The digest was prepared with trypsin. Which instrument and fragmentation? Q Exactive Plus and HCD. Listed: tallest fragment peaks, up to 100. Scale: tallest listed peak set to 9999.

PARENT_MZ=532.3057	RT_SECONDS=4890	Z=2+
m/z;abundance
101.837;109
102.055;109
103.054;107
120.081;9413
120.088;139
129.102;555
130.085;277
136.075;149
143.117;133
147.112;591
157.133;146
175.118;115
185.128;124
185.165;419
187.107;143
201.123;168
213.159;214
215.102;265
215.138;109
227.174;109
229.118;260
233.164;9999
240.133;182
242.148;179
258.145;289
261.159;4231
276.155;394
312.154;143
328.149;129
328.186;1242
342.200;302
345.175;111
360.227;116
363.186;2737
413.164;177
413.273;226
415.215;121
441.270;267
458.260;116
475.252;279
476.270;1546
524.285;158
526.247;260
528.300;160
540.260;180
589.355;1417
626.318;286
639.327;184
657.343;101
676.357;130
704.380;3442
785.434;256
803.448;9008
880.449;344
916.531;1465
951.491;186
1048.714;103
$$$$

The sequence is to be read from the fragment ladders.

The precursor has m/z 532.3057 and charge 2+, which gives a neutral mass of 1062.597 Da.

For the y series, read from the C-terminus and start from water plus a proton (19.018):
y1 147.112: +128.094 = K
y2 276.155: +129.043 = E
y3 363.186: +87.031 = S
y4 476.270: +113.084 = L/I
y5 589.355: +113.085 = L/I
y6 704.380: +115.025 = D
y7 803.448: +99.068 = V
y8 916.531: +113.083 = L/I
From: last y ion; to: whole peptide (MH+); difference: 147.07 = F

b series, N-terminal residue first, counted from a proton (1.007):
b2 261.159: +260.152 = maybe F + L/I; order not shown
b3 360.227: +99.068 = V
b4 475.252: +115.025 = D

We match the spectrum to FLVDIISEK, calculated mass 1062.596 Da. The steps do not tell L from I, so the letters chosen there are not shown by the ladders.

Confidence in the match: high
Fragment annotation: 102.055 -> E immonium, 120.081 -> F immonium, 129.102 -> y1-18, 130.085 -> y1-17, 147.112 -> y1, 185.165 -> internal-LV-28, 187.107 -> internal-VD-28, 201.123 -> internal-IS, 213.159 -> internal-LV, 215.102 -> internal-VD, 227.174 -> internal-II, 229.118 -> internal-DI, 233.164 -> a2, 258.145 -> y2-18, 261.159 -> b2, 276.155 -> y2, 328.186 -> internal-LVD, 342.200 -> internal-DII, 345.175 -> y3-18, 360.227 -> b3, 363.186 -> y3, 441.270 -> internal-LVDI, 458.260 -> y4-18, 475.252 -> b4, 476.270 -> y4, 589.355 -> y5, 704.380 -> y6, 785.434 -> y7-18, 803.448 -> y7, 916.531 -> y8